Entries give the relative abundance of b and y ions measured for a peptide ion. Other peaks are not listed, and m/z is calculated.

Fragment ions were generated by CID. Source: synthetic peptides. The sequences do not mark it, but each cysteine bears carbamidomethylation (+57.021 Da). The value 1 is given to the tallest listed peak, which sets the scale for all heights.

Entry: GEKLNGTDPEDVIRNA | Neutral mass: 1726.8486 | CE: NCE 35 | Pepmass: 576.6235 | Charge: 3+
m/z       Intensity Annotation
=============================
187.071   0.041     b2+
204.098   0.035     y2+
237.145   0.008     y4++
271.650   0.011     b5++
286.679   0.021     y5++
300.161   0.031     b6++
315.166   0.029     b3+
344.193   0.025     y6++
350.685   0.019     b7++
360.199   0.198     y3+
408.198   0.098     b8++
408.714   0.098     y7++
428.250   0.274     b4+
456.725   0.063     b9++
457.241   1.000     y8++
473.283   0.492     y4+
514.754   0.237     y9++
521.246   0.191     b10++
542.293   0.211     b5+
565.278   0.331     y10++
572.352   0.012     y5+
578.759   0.005     b11++
593.789   0.076     y11++
599.315   0.308     b6+
628.294   0.343     b12++
650.810   0.078     y12++
684.836   0.106     b13++
687.378   0.294     y6+
700.362   0.150     b7+
707.352   0.065     y13++
762.886   0.731     b14++
771.400   0.283     y14++
815.389   0.588     b8+
816.421   0.269     y7+
819.908   0.210     b15++
912.442   0.052     b9+
913.474   0.096     y8+
1028.501  0.013     y9+
1041.485  0.021     b10+
1129.548  0.002     y10+
1156.512  0.010     b11+
1255.580  0.006     b12+
END

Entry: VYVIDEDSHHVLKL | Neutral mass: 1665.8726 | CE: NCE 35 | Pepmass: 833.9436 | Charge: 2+
m/z       Intensity Annotation
=============================
260.197   0.022     y2+
263.139   0.048     b2+
362.207   0.052     b3+
373.281   0.098     y3+
417.253   0.006     y7++
472.349   0.039     y4+
475.292   0.021     b4+
539.288   0.028     y9++
590.318   0.089     b5+
598.273   0.212     b10++
609.408   0.087     y5+
647.807   0.075     b11++
653.344   0.161     y11++
704.349   0.244     b12++
719.361   0.055     b6+
746.467   0.020     y6+
768.396   1.000     b13++
784.409   0.066     y13++
921.420   0.021     b8+
948.526   0.070     y8+
1058.479  0.032     b9+
1077.569  0.071     y9+
1192.596  0.121     y10+
1195.538  0.078     b10+
1294.606  0.181     b11+
1305.680  0.069     y11+
1404.748  0.035     y12+
1407.690  0.096     b12+
1567.812  0.002     y13+
END

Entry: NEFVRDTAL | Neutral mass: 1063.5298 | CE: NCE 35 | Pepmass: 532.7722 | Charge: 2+
m/z       Intensity Annotation
=============================
203.139   0.108     y2+
244.093   0.343     b2+
288.161   0.019     y5++
304.187   0.009     y3+
323.669   0.017     b5++
337.695   0.003     y6++
391.161   0.306     b3+
411.229   0.051     y7++
419.214   0.137     y4+
431.706   0.090     b7++
467.225   1.000     b8++
475.751   0.836     y8++
490.230   0.296     b4+
575.315   0.329     y5+
646.331   0.072     b5+
674.383   0.448     y6+
761.358   0.010     b6+
821.452   0.899     y7+
862.405   0.193     b7+
933.442   0.197     b8+
950.494   0.015     y8+
END

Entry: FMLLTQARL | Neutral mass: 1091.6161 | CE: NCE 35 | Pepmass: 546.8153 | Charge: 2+
m/z       Intensity Annotation
=============================
244.153   0.010     y4++
279.116   0.240     b2+
288.203   0.048     y2+
294.677   0.013     y5++
351.219   0.012     y6++
359.240   0.123     y3+
392.200   0.215     b3+
407.761   0.078     y7++
473.281   0.039     y8++
481.268   1.000     b8++
487.299   0.167     y4+
505.284   0.193     b4+
588.346   0.434     y5+
606.332   0.066     b5+
701.430   0.252     y6+
734.391   0.048     b6+
805.428   0.024     b7+
814.515   0.448     y7+
945.555   0.016     y8+
961.529   0.064     b8+
END

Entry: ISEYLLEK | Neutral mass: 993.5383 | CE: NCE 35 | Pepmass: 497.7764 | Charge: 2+
m/z       Intensity Annotation
=============================
147.113   0.012     y1+
201.123   0.250     b2+
251.665   0.001     y4++
276.155   0.059     y2+
330.166   0.028     b3+
389.239   0.105     y3+
397.718   0.010     y6++
441.234   0.017     y7++
493.229   0.001     b4+
502.324   0.019     y4+
606.313   0.042     b5+
665.387   0.332     y5+
719.397   0.033     b6+
794.429   1.000     y6+
848.440   0.041     b7+
881.461   0.696     y7+
END

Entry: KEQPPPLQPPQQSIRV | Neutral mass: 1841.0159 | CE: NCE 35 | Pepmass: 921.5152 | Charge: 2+
m/z       Intensity Annotation
=============================
258.145   0.001     b2+
274.187   0.007     y2+
386.203   0.034     b3+
387.271   0.011     y3+
459.756   0.001     b8++
462.767   0.011     y8++
474.303   0.019     y4+
483.256   0.011     b4+
508.282   0.002     b9++
580.309   0.008     b5+
583.338   0.003     y10++
602.362   0.018     y5+
620.838   0.001     b11++
631.864   0.037     y11++
677.362   0.009     b6+
680.391   0.252     y12++
684.867   0.006     b12++
728.917   1.000     y13++
730.421   0.032     y6+
790.446   0.088     b7+
792.946   0.022     y14++
827.473   0.051     y7+
857.468   0.046     y15++
862.976   0.063     b15++
924.526   0.191     y8+
1015.557  0.009     b9+
1052.585  0.086     y9+
1112.610  0.003     b10+
1165.669  0.014     y10+
1240.668  0.012     b11+
1262.722  0.097     y11+
1359.774  0.173     y12+
1368.727  0.016     b12+
1456.827  0.381     y13+
1568.843  0.020     b14+
1584.886  0.007     y14+
1713.928  0.005     y15+
1724.944  0.001     b15+
END